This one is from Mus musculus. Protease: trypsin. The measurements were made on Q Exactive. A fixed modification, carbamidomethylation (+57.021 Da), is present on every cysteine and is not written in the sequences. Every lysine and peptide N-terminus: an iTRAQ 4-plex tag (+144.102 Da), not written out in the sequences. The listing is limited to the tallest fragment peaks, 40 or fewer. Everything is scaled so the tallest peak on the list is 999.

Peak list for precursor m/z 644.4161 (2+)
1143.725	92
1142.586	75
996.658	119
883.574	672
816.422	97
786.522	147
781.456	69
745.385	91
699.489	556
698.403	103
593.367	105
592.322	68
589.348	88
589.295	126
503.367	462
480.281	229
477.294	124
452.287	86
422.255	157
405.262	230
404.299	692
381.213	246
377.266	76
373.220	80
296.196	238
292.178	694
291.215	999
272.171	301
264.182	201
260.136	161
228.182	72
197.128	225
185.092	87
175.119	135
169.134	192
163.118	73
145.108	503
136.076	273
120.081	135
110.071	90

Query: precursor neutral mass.
In daltons, 1286.818, from (m/z − 1.00728) × 2.

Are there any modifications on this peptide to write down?
Modifications to report: none.

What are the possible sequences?
FLPSPVVIK
Est. probability: 0.99

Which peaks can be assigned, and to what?
imm F: 120.081
intact tag: 145.108
internal PV-CO: 169.134
internal PS: 185.092
internal PV: 197.128
a1: 264.182
y1: 291.215
b1: 292.178
internal PVV: 296.196
a2: 377.266
internal PSPV: 381.213
y2: 404.299
b2: 405.262
internal PSPVV: 480.281
y3: 503.367
b4: 589.348
internal PSPVVI: 593.367
y5: 699.489
y6: 786.522
y7: 883.574
y8: 996.658

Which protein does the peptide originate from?
Cullin-3 (Cul3, Q9JLV5), residues 734 to 742; it is shared, with other genes numbering 1.

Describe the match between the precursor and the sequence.
With a calculated m/z of 644.4176, the error comes to -2.3 ppm.

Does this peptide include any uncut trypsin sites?
No site was missed.